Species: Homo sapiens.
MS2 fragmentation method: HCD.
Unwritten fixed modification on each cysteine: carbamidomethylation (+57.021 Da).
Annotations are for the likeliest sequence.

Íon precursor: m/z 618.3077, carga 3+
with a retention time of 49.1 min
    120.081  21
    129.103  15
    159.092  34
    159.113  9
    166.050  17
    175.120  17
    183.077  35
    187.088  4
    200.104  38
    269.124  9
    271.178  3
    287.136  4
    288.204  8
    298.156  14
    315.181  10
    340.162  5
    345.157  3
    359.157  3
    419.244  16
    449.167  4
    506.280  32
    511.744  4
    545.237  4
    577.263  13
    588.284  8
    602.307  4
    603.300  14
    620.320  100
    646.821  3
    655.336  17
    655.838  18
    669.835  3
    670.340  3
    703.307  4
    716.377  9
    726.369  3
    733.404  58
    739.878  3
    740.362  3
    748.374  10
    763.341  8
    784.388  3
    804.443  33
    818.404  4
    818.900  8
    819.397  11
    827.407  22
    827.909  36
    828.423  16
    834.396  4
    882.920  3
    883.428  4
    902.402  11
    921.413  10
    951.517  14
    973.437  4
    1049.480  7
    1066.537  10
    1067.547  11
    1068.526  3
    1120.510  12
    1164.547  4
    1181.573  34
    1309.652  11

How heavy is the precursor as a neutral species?
1851.901 Da, where the mass equals 3 times (m/z − 1.00728).

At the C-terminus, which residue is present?
R (arginine).

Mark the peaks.
620.320 y5, 733.404 y6, 200.104 b2, 827.909 y14^2 iso1, 183.077 b2-NH3, 159.092 immonium W, 1181.573 y10, 804.443 y7, 506.280 y4, 827.407 y14^2, 120.081 immonium F, 655.838 y11^2 iso1, 175.120 y1, 655.336 y11^2, 419.244 y3, 951.517 y8, 603.300 y5-NH3, 1120.510 b10, 1309.652 y11, 1067.547 y9 iso1, 819.397 y14-NH3^2 iso1, 902.402 b8, 1066.537 y9, 748.374 y12^2, 315.181 int WK, 716.377 y6-NH3, 269.124 b3-H2O, 288.204 y2, 818.900 y14-NH3^2, 1049.480 b9, 340.162 b4-H2O, 287.136 b3, 602.307 y5-H2O, 883.428 y15-NH3^2 iso1, 818.404 y14-H2O^2, 449.167 int DDFA, 1164.547 y10-NH3, 545.237 int WKDD, 359.157 int KDD, 345.157 int SAW, 646.821 y11-NH3^2, 271.178 y2-NH3, 882.920 y15-NH3^2

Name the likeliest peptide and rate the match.
AQSAWKDDFALNSMLR
Assignment confidence: 99%
Alternative assignments: n/a

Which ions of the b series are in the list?
b2, b3, b8, b9 and b10.

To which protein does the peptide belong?
Probable splicing factor YJU2B (YJU2B, P13994), residues 172 to 187.